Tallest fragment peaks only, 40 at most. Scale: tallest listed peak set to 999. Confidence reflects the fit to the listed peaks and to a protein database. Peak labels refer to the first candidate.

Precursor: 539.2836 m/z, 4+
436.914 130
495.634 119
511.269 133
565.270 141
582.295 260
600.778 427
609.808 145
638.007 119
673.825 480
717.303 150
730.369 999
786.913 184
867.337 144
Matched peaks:
673.825 y12 2+
730.369 y13 2+
786.913 y14 2+
511.269 b5
582.295 b6
565.270 b6-NH3
Possible peptides: {"KNPGNALLEYRGNAGSHDLK": "weak"}

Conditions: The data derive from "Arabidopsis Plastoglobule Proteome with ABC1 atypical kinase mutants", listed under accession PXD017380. Source organism: Arabidopsis thaliana. Sample conditions: strain: Col-0; time: 2.5 weeks growth; medium: soil, 16 hour photoperiod. The digestion used trypsin. Acquisition instrument: Q Exactive.